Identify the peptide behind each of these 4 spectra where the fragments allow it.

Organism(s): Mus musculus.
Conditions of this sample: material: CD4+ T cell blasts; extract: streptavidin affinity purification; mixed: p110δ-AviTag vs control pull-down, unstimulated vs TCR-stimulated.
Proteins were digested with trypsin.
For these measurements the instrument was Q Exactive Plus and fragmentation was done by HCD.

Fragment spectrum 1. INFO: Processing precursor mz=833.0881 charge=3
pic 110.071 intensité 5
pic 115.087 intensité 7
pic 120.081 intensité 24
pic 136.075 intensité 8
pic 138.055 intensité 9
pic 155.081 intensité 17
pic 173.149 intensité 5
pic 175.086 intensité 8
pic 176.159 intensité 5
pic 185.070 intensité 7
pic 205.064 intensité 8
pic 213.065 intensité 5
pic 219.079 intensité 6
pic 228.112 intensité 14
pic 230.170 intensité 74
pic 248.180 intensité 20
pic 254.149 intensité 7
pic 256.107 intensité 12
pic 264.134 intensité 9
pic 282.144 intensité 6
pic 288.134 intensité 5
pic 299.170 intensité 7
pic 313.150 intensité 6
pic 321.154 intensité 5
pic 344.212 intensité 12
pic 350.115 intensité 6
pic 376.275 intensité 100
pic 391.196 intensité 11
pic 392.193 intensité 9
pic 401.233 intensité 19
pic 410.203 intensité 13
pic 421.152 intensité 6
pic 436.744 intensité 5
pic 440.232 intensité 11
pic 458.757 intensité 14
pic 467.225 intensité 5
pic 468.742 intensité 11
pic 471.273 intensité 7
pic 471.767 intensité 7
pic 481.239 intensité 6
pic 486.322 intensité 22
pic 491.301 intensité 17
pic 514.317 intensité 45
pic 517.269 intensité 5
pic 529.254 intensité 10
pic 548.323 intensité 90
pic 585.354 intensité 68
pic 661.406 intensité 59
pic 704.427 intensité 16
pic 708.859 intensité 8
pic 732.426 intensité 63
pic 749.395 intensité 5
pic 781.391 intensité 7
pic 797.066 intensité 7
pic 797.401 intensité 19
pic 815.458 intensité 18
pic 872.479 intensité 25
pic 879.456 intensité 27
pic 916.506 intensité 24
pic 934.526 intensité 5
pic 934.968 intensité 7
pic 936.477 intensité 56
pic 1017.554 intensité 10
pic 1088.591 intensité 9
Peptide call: [+229.1629]-NGIAFM[+15.9949]GPPSQAM[+31.9898]WALGDK[+229.1629] (confidence 0.60); [+229.1629]-NGIAFM[+15.9949]GPPSQAMW[+31.9898]ALGDK[+229.1629] (confidence 0.30)
Neutral mass: 2496.242 Da
Marked peaks for the first candidate:
pic 110.071 intensité 5 "?"
pic 115.087 intensité 7 "?"
pic 120.081 intensité 24 "imm(F)"
pic 136.075 intensité 8 "?"
pic 138.055 intensité 9 "?"
pic 155.081 intensité 17 "internal-GP"
pic 173.149 intensité 5 "?"
pic 175.086 intensité 8 "?"
pic 176.159 intensité 5 "?"
pic 185.070 intensité 7 "?"
pic 205.064 intensité 8 "internal-M[+15.9949]G"
pic 213.065 intensité 5 "?"
pic 219.079 intensité 6 "?"
pic 228.112 intensité 14 "?"
pic 230.170 intensité 74 "tag ion"
pic 248.180 intensité 20 "?"
pic 254.149 intensité 7 "?"
pic 256.107 intensité 12 "?"
pic 264.134 intensité 9 "internal-PPS-H2O"
pic 282.144 intensité 6 "internal-PPS"
pic 288.134 intensité 5 "?"
pic 299.170 intensité 7 "?"
pic 313.150 intensité 6 "internal-PSQ"
pic 321.154 intensité 5 "?"
pic 344.212 intensité 12 "b1+"
pic 350.115 intensité 6 "internal-M[+31.9898]W"
pic 376.275 intensité 100 "y1+"
pic 391.196 intensité 11 "?"
pic 392.193 intensité 9 "?"
pic 401.233 intensité 19 "b2+"
pic 410.203 intensité 13 "internal-PPSQ"
pic 421.152 intensité 6 "internal-AM[+31.9898]W"
pic 436.744 intensité 5 "?"
pic 440.232 intensité 11 "?"
pic 458.757 intensité 14 "?"
pic 467.225 intensité 5 "?"
pic 468.742 intensité 11 "?"
pic 471.273 intensité 7 "?"
pic 471.767 intensité 7 "?"
pic 481.239 intensité 6 "internal-PPSQA"
pic 486.322 intensité 22 "a3+"
pic 491.301 intensité 17 "y2+"
pic 514.317 intensité 45 "b3+"
pic 517.269 intensité 5 "?"
pic 529.254 intensité 10 "?"
pic 548.323 intensité 90 "y3+"
pic 585.354 intensité 68 "b4+"
pic 661.406 intensité 59 "y4+"
pic 704.427 intensité 16 "a5+"
pic 708.859 intensité 8 "?"
pic 732.426 intensité 63 "b5+"
pic 749.395 intensité 5 "?"
pic 781.391 intensité 7 "y12++"
pic 797.066 intensité 7 "?"
pic 797.401 intensité 19 "?"
pic 815.458 intensité 18 "b6-CH4SO+"
pic 872.479 intensité 25 "b7-CH4SO+"
pic 879.456 intensité 27 "b6+"
pic 916.506 intensité 24 "?"
pic 934.526 intensité 5 "?"
pic 934.968 intensité 7 "?"
pic 936.477 intensité 56 "b7+"
pic 1017.554 intensité 10 "?"
pic 1088.591 intensité 9 "?"

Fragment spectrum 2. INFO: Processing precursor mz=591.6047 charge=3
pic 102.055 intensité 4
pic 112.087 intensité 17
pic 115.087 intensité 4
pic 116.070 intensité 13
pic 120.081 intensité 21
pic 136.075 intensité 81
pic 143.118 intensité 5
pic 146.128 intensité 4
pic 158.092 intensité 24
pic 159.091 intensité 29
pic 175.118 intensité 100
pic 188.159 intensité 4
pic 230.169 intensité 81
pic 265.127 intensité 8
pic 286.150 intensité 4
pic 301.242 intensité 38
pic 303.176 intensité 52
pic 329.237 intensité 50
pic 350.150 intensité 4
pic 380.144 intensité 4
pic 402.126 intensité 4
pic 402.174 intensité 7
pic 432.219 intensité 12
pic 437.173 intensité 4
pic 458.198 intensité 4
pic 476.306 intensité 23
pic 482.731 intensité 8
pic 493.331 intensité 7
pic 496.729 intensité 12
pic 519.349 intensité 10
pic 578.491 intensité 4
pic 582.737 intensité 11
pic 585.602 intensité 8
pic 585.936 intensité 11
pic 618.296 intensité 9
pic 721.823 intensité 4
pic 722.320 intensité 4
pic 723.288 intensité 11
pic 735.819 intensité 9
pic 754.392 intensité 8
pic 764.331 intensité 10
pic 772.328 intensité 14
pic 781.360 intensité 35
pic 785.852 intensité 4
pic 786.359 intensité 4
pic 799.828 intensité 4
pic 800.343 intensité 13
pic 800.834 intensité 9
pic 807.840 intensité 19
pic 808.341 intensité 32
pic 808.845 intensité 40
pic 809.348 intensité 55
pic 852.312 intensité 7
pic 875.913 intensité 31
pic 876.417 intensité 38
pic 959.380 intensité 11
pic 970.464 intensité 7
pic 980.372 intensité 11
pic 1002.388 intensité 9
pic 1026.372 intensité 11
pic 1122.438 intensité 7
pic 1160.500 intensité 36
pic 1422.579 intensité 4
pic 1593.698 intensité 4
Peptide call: [+229.1629]-VFDYSEYWEGAR + a sodium ion in place of a proton (+21.982 Da) (site open) (confidence 0.90)
Neutral mass: 1771.792 Da
Marked peaks:
pic 102.055 intensité 4 "imm(E)"
pic 112.087 intensité 17 "imm(R-NH3)"
pic 115.087 intensité 4 "?"
pic 116.070 intensité 13 "?"
pic 120.081 intensité 21 "imm(F)"
pic 136.075 intensité 81 "imm(Y)"
pic 143.118 intensité 5 "?"
pic 146.128 intensité 4 "?"
pic 158.092 intensité 24 "y1-NH3+"
pic 159.091 intensité 29 "imm(W)"
pic 175.118 intensité 100 "y1+"
pic 188.159 intensité 4 "?"
pic 230.169 intensité 81 "tag ion"
pic 265.127 intensité 8 "?"
pic 286.150 intensité 4 "y3-NH3+"
pic 301.242 intensité 38 "a1+"
pic 303.176 intensité 52 "y3+"
pic 329.237 intensité 50 "b1+"
pic 350.150 intensité 4 "internal-YW"
pic 380.144 intensité 4 "?"
pic 402.126 intensité 4 "internal-YSE[+21.9819]"
pic 402.174 intensité 7 "?"
pic 432.219 intensité 12 "y4+"
pic 437.173 intensité 4 "?"
pic 458.198 intensité 4 "?"
pic 476.306 intensité 23 "b2+"
pic 482.731 intensité 8 "?"
pic 493.331 intensité 7 "?"
pic 496.729 intensité 12 "?"
pic 519.349 intensité 10 "?"
pic 578.491 intensité 4 "?"
pic 582.737 intensité 11 "y9-H2O++"
pic 585.602 intensité 8 "precursor-H2O+++"
pic 585.936 intensité 11 "precursor-NH3+++"
pic 618.296 intensité 9 "y5+"
pic 721.823 intensité 4 "?"
pic 722.320 intensité 4 "?"
pic 723.288 intensité 11 "?"
pic 735.819 intensité 9 "?"
pic 754.392 intensité 8 "b4+"
pic 764.331 intensité 10 "y6-NH3+"
pic 772.328 intensité 14 "?"
pic 781.360 intensité 35 "y6+"
pic 785.852 intensité 4 "?"
pic 786.359 intensité 4 "?"
pic 799.828 intensité 4 "?"
pic 800.343 intensité 13 "?"
pic 800.834 intensité 9 "?"
pic 807.840 intensité 19 "?"
pic 808.341 intensité 32 "?"
pic 808.845 intensité 40 "?"
pic 809.348 intensité 55 "?"
pic 852.312 intensité 7 "?"
pic 875.913 intensité 31 "?"
pic 876.417 intensité 38 "?"
pic 959.380 intensité 11 "?"
pic 970.464 intensité 7 "?"
pic 980.372 intensité 11 "?"
pic 1002.388 intensité 9 "y8-NH3+"
pic 1026.372 intensité 11 "?"
pic 1122.438 intensité 7 "?"
pic 1160.500 intensité 36 "?"
pic 1422.579 intensité 4 "?"
pic 1593.698 intensité 4 "?"

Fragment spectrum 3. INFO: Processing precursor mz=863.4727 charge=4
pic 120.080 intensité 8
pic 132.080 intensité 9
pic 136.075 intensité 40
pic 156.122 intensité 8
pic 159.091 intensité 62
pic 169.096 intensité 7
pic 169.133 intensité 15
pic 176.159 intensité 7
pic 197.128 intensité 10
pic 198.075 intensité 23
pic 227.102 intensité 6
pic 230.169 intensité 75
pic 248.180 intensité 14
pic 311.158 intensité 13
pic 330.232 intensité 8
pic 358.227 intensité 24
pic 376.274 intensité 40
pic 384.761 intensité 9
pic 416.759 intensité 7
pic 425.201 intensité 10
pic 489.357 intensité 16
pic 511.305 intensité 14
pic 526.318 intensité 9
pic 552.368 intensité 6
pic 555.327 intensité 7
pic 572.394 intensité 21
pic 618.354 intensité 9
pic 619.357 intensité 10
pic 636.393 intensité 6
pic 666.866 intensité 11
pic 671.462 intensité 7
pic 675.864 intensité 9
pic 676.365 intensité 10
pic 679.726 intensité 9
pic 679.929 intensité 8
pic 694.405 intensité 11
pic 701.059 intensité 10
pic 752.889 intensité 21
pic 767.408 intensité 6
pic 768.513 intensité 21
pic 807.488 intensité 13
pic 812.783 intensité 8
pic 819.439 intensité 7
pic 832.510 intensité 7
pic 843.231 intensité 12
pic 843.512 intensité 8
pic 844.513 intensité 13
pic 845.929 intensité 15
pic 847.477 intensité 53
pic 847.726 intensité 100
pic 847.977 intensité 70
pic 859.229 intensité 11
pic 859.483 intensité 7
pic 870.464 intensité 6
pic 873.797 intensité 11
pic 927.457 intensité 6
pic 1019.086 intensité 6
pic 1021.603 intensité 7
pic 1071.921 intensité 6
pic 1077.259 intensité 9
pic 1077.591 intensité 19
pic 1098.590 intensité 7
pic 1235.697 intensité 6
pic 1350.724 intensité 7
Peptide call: [+229.1629]-GYVK[+229.1629]DVDDGLK[+229.1629]AAEEVGYPVM[+15.9949]IK[+229.1629] with a sodium ion in place of a proton (+21.982 Da); the site is not settled (confidence 0.40); anything else (confidence 0.60)
Neutral mass: 3449.862 Da
Marked peaks:
pic 120.080 intensité 8 "?"
pic 132.080 intensité 9 "?"
pic 136.075 intensité 40 "imm(Y)"
pic 156.122 intensité 8 "?"
pic 159.091 intensité 62 "?"
pic 169.096 intensité 7 "?"
pic 169.133 intensité 15 "?"
pic 176.159 intensité 7 "?"
pic 197.128 intensité 10 "?"
pic 198.075 intensité 23 "?"
pic 227.102 intensité 6 "?"
pic 230.169 intensité 75 "tag ion"
pic 248.180 intensité 14 "?"
pic 311.158 intensité 13 "?"
pic 330.232 intensité 8 "?"
pic 358.227 intensité 24 "?"
pic 376.274 intensité 40 "y1+"
pic 384.761 intensité 9 "y5-CH4SO++"
pic 416.759 intensité 7 "y5++"
pic 425.201 intensité 10 "?"
pic 489.357 intensité 16 "y2+"
pic 511.305 intensité 14 "b5++"
pic 526.318 intensité 9 "?"
pic 552.368 intensité 6 "?"
pic 555.327 intensité 7 "?"
pic 572.394 intensité 21 "y3-CH4SO+"
pic 618.354 intensité 9 "b7++"
pic 619.357 intensité 10 "?"
pic 636.393 intensité 6 "y3+"
pic 666.866 intensité 11 "b8-H2O++"
pic 671.462 intensité 7 "y4-CH4SO+"
pic 675.864 intensité 9 "b8++"
pic 676.365 intensité 10 "b8++ isotope"
pic 679.726 intensité 9 "?"
pic 679.929 intensité 8 "?"
pic 694.405 intensité 11 "?"
pic 701.059 intensité 10 "y15+++"
pic 752.889 intensité 21 "?"
pic 767.408 intensité 6 "b15+++"
pic 768.513 intensité 21 "y5-CH4SO+"
pic 807.488 intensité 13 "?"
pic 812.783 intensité 8 "?"
pic 819.439 intensité 7 "b17+++"
pic 832.510 intensité 7 "y5+"
pic 843.231 intensité 12 "?"
pic 843.512 intensité 8 "?"
pic 844.513 intensité 13 "?"
pic 845.929 intensité 15 "?"
pic 847.477 intensité 53 "precursor-CH4SO++++"
pic 847.726 intensité 100 "precursor-CH4SO++++ isotope"
pic 847.977 intensité 70 "precursor-CH4SO++++ 2nd isotope"
pic 859.229 intensité 11 "?"
pic 859.483 intensité 7 "?"
pic 870.464 intensité 6 "?"
pic 873.797 intensité 11 "b18+++"
pic 927.457 intensité 6 "?"
pic 1019.086 intensité 6 "?"
pic 1021.603 intensité 7 "b5+"
pic 1071.921 intensité 6 "?"
pic 1077.259 intensité 9 "?"
pic 1077.591 intensité 19 "?"
pic 1098.590 intensité 7 "?"
pic 1235.697 intensité 6 "b7+"
pic 1350.724 intensité 7 "b8+"

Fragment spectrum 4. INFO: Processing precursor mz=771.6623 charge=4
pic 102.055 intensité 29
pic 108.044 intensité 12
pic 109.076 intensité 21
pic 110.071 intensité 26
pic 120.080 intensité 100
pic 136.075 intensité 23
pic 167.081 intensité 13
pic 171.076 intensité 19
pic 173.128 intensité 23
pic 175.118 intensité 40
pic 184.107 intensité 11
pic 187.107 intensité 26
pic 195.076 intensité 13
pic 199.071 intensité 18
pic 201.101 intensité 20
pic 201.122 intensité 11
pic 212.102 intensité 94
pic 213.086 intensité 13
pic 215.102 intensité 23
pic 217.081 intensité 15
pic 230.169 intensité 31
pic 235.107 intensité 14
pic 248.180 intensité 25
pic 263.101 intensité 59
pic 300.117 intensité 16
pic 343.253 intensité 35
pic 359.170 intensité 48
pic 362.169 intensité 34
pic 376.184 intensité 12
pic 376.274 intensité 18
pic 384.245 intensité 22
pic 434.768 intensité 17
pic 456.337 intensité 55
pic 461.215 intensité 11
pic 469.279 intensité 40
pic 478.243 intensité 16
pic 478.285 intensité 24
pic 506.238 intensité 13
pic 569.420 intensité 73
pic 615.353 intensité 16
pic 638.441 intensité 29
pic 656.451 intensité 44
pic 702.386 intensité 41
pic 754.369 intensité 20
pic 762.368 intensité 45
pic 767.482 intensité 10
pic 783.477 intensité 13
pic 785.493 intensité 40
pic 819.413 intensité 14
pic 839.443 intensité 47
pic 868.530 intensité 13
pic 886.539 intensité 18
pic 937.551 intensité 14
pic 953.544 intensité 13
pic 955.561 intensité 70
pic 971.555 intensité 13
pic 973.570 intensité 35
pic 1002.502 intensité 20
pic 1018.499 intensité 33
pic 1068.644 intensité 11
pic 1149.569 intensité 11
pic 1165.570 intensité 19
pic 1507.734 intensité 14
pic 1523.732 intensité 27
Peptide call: [+229.1629]-LILSETSIFDVLP[+15.9949]NFFYHSNQVVR (confidence 0.50); anything else (confidence 0.50)
Neutral mass: 3082.620 Da
Marked peaks:
pic 102.055 intensité 29 "imm(E)"
pic 108.044 intensité 12 "?"
pic 109.076 intensité 21 "?"
pic 110.071 intensité 26 "imm(H)"
pic 120.080 intensité 100 "imm(F)"
pic 136.075 intensité 23 "imm(Y)"
pic 167.081 intensité 13 "?"
pic 171.076 intensité 19 "?"
pic 173.128 intensité 23 "internal-LS-CO"
pic 175.118 intensité 40 "y1+"
pic 184.107 intensité 11 "?"
pic 187.107 intensité 26 "internal-DV-CO"
pic 195.076 intensité 13 "?"
pic 199.071 intensité 18 "internal-SE-H2O"
pic 201.101 intensité 20 "?"
pic 201.122 intensité 11 "internal-LS"
pic 212.102 intensité 94 "?"
pic 213.086 intensité 13 "?"
pic 215.102 intensité 23 "internal-DV"
pic 217.081 intensité 15 "internal-SE"
pic 230.169 intensité 31 "tag ion"
pic 235.107 intensité 14 "internal-FD-CO"
pic 248.180 intensité 25 "?"
pic 263.101 intensité 59 "internal-FD"
pic 300.117 intensité 16 "?"
pic 343.253 intensité 35 "b1+"
pic 359.170 intensité 48 "?"
pic 362.169 intensité 34 "internal-FDV"
pic 376.184 intensité 12 "internal-IFD"
pic 376.274 intensité 18 "?"
pic 384.245 intensité 22 "?"
pic 434.768 intensité 17 "?"
pic 456.337 intensité 55 "b2+"
pic 461.215 intensité 11 "?"
pic 469.279 intensité 40 "?"
pic 478.243 intensité 16 "?"
pic 478.285 intensité 24 "?"
pic 506.238 intensité 13 "?"
pic 569.420 intensité 73 "b3+"
pic 615.353 intensité 16 "y5+"
pic 638.441 intensité 29 "b4-H2O+"
pic 656.451 intensité 44 "b4+"
pic 702.386 intensité 41 "y6+"
pic 754.369 intensité 20 "?"
pic 762.368 intensité 45 "y12++"
pic 767.482 intensité 10 "b5-H2O+"
pic 783.477 intensité 13 "?"
pic 785.493 intensité 40 "b5+"
pic 819.413 intensité 14 "?"
pic 839.443 intensité 47 "y7+"
pic 868.530 intensité 13 "b6-H2O+"
pic 886.539 intensité 18 "b6+"
pic 937.551 intensité 14 "?"
pic 953.544 intensité 13 "?"
pic 955.561 intensité 70 "b7-H2O+"
pic 971.555 intensité 13 "?"
pic 973.570 intensité 35 "b7+"
pic 1002.502 intensité 20 "y8+"
pic 1018.499 intensité 33 "?"
pic 1068.644 intensité 11 "b8-H2O+"
pic 1149.569 intensité 11 "y9+"
pic 1165.570 intensité 19 "?"
pic 1507.734 intensité 14 "?"
pic 1523.732 intensité 27 "y12+"